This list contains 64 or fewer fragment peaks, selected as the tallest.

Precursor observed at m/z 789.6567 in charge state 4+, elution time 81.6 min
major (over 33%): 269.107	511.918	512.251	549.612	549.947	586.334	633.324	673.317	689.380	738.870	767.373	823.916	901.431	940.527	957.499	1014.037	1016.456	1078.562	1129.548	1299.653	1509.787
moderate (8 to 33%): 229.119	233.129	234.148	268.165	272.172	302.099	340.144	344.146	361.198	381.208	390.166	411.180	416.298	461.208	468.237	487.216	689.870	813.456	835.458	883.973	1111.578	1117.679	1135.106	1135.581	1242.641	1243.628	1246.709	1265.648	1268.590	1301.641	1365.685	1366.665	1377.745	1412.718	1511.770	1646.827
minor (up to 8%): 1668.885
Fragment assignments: 512.251 b14+++ iso1 | 1016.456 y8 | 823.916 b15++ | 269.107 b2 | 511.918 b14+++ | 767.373 b14++ | 1129.548 y9 | 1299.653 y11 | 549.947 b15+++ iso1 | 673.317 y5 | 957.499 b18++ | 549.612 b15+++ | 1014.037 b19++ | 901.431 y7 | 1509.787 y13 | 268.165 internal-PLG | 340.144 b3 | 381.208 y3 | 1412.718 y12 | 229.119 internal-DL | 344.146 internal-LDD | 234.148 y2 | 1135.581 b11-H2O | 1242.641 y10 | 1646.827 b15 | 411.180 b4
Assignment: MHAAYIRPGGVHQDLPLGLLDDIYEFSK, probability 0.99
PTMs: none
Monoisotopic mass: 3154.5910 Da
Share of listed intensity explained: 60%
Residues the ladder does not order: M1-H2, Y5-D14, D22-I23, Y24-E25, S27-K28

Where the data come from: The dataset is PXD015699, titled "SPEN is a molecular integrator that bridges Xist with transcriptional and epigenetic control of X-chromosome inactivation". Species sampled: Mus musculus. The digest was prepared with trypsin. Fragment spectra were generated by HCD and measured on Q Exactive HF-X.